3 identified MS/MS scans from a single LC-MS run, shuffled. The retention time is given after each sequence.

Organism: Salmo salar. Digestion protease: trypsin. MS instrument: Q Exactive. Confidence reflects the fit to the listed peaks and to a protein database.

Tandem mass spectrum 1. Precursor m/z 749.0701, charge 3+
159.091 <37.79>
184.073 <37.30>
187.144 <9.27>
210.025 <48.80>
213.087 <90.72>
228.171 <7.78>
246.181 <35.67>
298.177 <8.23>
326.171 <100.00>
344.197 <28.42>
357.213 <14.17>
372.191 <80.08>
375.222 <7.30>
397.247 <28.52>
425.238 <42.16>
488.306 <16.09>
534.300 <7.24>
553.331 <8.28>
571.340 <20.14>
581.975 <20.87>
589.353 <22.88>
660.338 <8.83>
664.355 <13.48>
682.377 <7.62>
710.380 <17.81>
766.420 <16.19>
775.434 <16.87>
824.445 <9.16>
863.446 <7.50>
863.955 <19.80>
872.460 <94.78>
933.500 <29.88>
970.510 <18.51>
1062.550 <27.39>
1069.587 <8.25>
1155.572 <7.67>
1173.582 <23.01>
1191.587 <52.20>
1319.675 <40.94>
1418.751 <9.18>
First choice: QFLLPDIVKEEGTWTLEVK 0.90
Explained peaks: [(159.091, "imm W"), (213.087, "int. PD"), (228.171, "y2-H2O"), (246.181, "y2"), (326.171, "int. LPD"), (357.213, "y3-H2O"), (372.191, "b3-NH3"), (375.222, "y3"), (425.238, "int. PDIV"), (488.306, "y4"), (553.331, "int. PDIVK"), (571.340, "y5-H2O"), (589.353, "y5"), (660.338, "y11++"), (682.377, "int. PDIVKE"), (766.420, "y13++"), (775.434, "y6"), (863.446, "y15-H2O++"), (863.955, "y15-NH3++"), (872.460, "y15++"), (933.500, "y8"), (1062.550, "y9"), (1173.582, "y10-H2O"), (1191.587, "y10"), (1319.675, "y11"), (1418.751, "y12")]
Recorded at 145.7 min

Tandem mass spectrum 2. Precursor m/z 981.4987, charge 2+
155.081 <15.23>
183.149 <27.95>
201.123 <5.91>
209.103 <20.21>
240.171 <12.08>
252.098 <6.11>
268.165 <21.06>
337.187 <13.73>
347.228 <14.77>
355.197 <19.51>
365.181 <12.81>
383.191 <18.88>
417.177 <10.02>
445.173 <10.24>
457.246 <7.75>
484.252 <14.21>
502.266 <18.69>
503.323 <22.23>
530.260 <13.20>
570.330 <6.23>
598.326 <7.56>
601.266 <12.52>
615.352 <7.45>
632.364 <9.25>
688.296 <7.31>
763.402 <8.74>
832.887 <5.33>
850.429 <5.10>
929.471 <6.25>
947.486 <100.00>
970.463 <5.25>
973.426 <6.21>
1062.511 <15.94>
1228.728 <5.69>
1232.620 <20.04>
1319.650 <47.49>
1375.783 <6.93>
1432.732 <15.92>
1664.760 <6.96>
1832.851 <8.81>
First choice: FDGPIISGLDPSMEGVSLK 0.99
Explained peaks: [(155.081, "int. GP"), (201.123, "int. IS"), (268.165, "int. GPI"), (347.228, "y3"), (383.191, "int. DGPI"), (417.177, "b4"), (445.173, "int. PSME"), (502.266, "a5"), (503.323, "y5"), (530.260, "b5"), (601.266, "int. PSMEGV"), (632.364, "y6"), (763.402, "y7"), (850.429, "y8"), (929.471, "y9-H2O"), (947.486, "y9"), (1062.511, "y10"), (1232.620, "y12"), (1319.650, "y13"), (1432.732, "y14")]
Recorded at 113.3 min

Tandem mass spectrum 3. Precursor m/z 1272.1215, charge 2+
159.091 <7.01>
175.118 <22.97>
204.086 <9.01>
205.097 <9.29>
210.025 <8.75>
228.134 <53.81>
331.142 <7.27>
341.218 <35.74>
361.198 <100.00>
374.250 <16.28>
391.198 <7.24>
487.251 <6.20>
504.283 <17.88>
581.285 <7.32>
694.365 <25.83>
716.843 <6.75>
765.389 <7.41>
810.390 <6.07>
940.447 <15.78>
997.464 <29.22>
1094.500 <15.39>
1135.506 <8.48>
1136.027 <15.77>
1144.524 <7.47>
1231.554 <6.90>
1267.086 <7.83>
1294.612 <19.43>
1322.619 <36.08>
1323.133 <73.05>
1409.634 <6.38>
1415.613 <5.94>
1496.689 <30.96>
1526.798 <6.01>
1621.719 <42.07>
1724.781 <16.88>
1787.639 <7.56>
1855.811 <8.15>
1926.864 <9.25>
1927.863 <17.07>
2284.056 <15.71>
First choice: LNIYIAMDISDSIAEEEFDKAR 0.99
Explained peaks: [(175.118, "y1"), (228.134, "b2"), (341.218, "b3"), (374.250, "y3"), (391.198, "int. NIY"), (487.251, "b4-NH3"), (504.283, "b4"), (765.389, "y6"), (1094.500, "y9"), (1294.612, "y11"), (1409.634, "y12"), (1496.689, "y13"), (1724.781, "y15"), (1855.811, "y16"), (1926.864, "y17"), (1927.863, "y17 isotope")]
Recorded at 127.1 min